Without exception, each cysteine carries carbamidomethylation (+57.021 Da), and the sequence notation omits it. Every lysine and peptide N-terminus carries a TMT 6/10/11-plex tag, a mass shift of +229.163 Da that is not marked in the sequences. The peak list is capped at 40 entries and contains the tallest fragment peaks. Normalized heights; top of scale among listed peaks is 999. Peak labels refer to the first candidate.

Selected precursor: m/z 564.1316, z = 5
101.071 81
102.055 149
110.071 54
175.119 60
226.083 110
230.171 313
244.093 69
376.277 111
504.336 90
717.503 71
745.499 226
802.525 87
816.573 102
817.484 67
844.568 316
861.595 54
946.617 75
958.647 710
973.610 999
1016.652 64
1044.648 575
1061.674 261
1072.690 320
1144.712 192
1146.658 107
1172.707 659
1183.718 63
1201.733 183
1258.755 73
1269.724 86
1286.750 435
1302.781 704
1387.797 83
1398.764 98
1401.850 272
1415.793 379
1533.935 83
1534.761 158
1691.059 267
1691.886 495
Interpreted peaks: 376.28 y1+ | 504.34 y2+ | 861.60 y3+ | 958.65 y4+ | 1072.69 y5+ | 1201.73 y6+ | 1302.78 y7+ | 1401.85 y8+ | 745.50 b3+ | 844.57 b4+ | 973.61 b5+ | 1044.65 b6+ | 1172.71 b7+ | 1286.75 b8+ | 1415.79 b9+ | 1183.72 y6-H2O+ | 1269.72 b8-NH3+ | 1398.76 b9-NH3+ | 717.50 a3+ | 816.57 a4+ | 1016.65 a6+ | 1144.71 a7+ | 1258.76 a8+ | 1387.80 a9+ | 226.08 int(NE-H2O) | 244.09 int(NE) | 101.07 imm. Q | 102.06 imm. E | 230.17 intact tag
Call: KSAVEAQNEVTENPKQK (very strong)
Modified residues: only the fixed ones | Elemental formula: C111[13C]16H214N28[15N]4O38 | Calculated mass: 2815.6215 Da | Error: +0.0 ppm | Bonds covered: 14 of 16 | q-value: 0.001 | Protein: Leucine-rich repeat flightless-interacting protein 1 (LRRFIP1, Q32MZ4) | Organism: Homo sapiens | Residues the ladder does not order: K1-A3

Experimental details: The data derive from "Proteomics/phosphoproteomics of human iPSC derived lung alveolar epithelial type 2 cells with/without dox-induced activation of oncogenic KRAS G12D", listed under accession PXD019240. Sample from Homo sapiens. The digestion used trypsin. Spectra from Q Exactive HF-X. Fragment m/z values are singly charged equivalents where a charge could be assigned, and as recorded otherwise.